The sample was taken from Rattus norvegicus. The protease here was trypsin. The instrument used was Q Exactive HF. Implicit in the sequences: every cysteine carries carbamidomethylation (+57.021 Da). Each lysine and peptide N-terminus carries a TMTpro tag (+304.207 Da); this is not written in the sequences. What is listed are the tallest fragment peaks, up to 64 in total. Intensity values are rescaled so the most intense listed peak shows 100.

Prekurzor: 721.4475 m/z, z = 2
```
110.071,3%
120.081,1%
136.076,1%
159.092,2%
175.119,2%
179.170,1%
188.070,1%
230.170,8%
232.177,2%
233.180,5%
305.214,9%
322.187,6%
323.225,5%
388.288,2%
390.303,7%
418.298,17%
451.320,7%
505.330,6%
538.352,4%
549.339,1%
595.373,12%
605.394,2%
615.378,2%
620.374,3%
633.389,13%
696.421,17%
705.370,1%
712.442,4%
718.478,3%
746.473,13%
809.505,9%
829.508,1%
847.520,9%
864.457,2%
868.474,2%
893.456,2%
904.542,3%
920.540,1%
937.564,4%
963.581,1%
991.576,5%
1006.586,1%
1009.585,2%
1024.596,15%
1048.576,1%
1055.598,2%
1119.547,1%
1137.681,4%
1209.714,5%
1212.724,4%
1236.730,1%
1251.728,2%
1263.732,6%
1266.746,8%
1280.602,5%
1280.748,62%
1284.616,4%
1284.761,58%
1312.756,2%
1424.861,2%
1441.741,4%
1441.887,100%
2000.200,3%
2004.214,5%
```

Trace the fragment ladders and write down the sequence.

At charge 2+, a precursor m/z of 721.4475 gives a neutral mass of 1440.880 Da.

y series (read from the C-terminus; start 19.018, water plus a proton):
y1 451.320: +432.302 = K(+304.21)
y2 538.352: +87.032 = S
y3 595.373: +57.021 = G
y4 696.421: +101.048 = T
y5 809.505: +113.084 = L/I
y6 937.564: +128.059 = Q
y7 1024.596: +87.032 = S
From the last y ion to the intact peptide (MH+): 417.29 = L/I with the terminal +304.21

With a proton (1.007) as the starting point, the b ladder from the N-terminus reads:
b1 418.298: +417.291 = L/I with the terminal +304.21
b2 505.330: +87.032 = S
b3 633.389: +128.059 = Q
b4 746.473: +113.084 = L/I
b5 847.520: +101.047 = T
b6 904.542: +57.022 = G
b7 991.576: +87.034 = S
End of the b ladder to MH+ - H2O: 432.30 = K(+304.21)

So the match is LSQLTGSK, and its mass works out to 1440.880 Da. Caveat: nothing in these steps tells L from I.

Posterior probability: 99%
Annotation:
| m/z | ion |
|---|---|
| 451.32 | y1 |
| 538.35 | y2 |
| 595.37 | y3 |
| 696.42 | y4 |
| 809.51 | y5 |
| 937.56 | y6 |
| 1024.60 | y7 |
| 418.30 | b1 |
| 505.33 | b2 |
| 633.39 | b3 |
| 746.47 | b4 |
| 847.52 | b5 |
| 904.54 | b6 |
| 991.58 | b7 |
| 920.54 | y6-NH3 |
| 1006.59 | y7-H2O |
| 615.38 | b3-H2O |
| 829.51 | b5-H2O |
| 390.30 | a1 |
| 605.39 | a3 |
| 718.48 | a4 |
| 963.58 | a7 |
| 712.44 | prec-H2O^2 |
| 1441.89 | prec |
| 305.21 | tag ion |